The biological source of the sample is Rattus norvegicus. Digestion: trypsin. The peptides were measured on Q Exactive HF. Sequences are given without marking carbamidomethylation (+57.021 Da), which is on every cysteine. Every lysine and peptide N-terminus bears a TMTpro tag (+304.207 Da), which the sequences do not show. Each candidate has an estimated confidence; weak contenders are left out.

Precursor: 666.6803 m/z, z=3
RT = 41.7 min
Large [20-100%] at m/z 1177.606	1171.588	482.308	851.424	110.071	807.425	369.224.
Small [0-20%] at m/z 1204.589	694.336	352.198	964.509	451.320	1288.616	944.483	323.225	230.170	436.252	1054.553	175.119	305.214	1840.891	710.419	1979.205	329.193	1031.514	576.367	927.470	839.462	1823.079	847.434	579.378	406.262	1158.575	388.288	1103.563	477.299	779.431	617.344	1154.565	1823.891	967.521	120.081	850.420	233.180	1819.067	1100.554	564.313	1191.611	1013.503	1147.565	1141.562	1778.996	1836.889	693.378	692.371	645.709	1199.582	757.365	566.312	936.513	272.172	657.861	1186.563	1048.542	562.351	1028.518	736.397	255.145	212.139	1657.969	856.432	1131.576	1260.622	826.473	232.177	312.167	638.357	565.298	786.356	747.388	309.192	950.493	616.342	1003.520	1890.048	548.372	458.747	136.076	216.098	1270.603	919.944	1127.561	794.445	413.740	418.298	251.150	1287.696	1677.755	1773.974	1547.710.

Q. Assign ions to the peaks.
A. 110.071 H immonium, 305.214 whole tag, 436.252 b1+, 451.320 y1+, 562.351 y2-NH3+, 565.298 b2+, 579.378 y2+, 694.336 b3+, 710.419 y3+, 779.431 a4+, 807.425 b4+, 839.462 y4+, 944.483 b5+, 950.493 y5-NH3+, 967.521 y5+, 1003.520 a6+, 1013.503 b6-H2O+, 1031.514 b6+, 1054.553 y6+, 1141.562 b7-H2O+, 1191.611 y7+, 1260.622 a8+, 1270.603 b8-H2O+, 1288.616 b8+, 1547.710 b10+

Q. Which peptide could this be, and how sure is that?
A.
* MEELHSQEMQK	0.99
Likely also present: TAVCDIPPR/2 at m/z 666.87, with 175.119 y1+, 272.172 y2+, 369.224 y3+, 477.299 b2+, 482.308 y4+, 576.367 b3+, 736.397 b4+, 757.365 y6+, 851.424 b5+, 856.432 y7+, 927.470 y8+, 964.509 b6+